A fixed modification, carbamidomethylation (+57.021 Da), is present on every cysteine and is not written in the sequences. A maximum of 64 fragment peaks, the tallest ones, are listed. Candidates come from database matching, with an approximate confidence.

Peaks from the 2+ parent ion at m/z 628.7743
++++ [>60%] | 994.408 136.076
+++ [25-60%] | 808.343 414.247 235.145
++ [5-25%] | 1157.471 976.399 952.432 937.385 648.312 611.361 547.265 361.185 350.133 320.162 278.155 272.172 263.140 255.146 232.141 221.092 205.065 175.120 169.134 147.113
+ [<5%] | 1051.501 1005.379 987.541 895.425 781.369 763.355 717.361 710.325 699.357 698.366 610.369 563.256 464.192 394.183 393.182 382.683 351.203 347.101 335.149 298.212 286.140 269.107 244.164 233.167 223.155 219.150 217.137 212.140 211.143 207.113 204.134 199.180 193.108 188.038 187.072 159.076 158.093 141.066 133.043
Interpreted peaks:
y1 175.120
y2 232.141
y3 361.185
y4 547.265
y5 648.312
y6 808.343
y7 937.385
y8 994.408
y9 1157.471
b2 263.140
b3 320.162
y1-NH3 158.093
y8-H2O 976.399
a2 235.145
int GE-CO 159.076
int GE 187.072
int YG 221.092
int GEC 347.101
imm. C(cam) 133.043
imm. Y 136.076
Potential peptides: {"VYGECTWEGR": "very high"}
Modifications: only the fixed ones
Calculated mass: 1255.5292 Da
Precursor mass error: +3.9 ppm
Explained intensity: 64%
Cleavages seen: 9 of 9
Neutral mass: 1255.534 Da
Stretches of unproven order: none

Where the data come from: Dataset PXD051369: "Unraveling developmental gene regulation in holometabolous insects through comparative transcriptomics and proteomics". Sample origin: Bombyx mori. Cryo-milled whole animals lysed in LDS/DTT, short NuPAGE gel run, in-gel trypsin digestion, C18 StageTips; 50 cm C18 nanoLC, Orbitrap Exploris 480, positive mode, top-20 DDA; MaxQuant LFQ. Conditions of this sample: material: whole animal; time: pupa, day 3 post-pupation; stage: pupa. Cleavage enzyme: trypsin. Spectra were recorded on Orbitrap Exploris 480 using HCD fragmentation.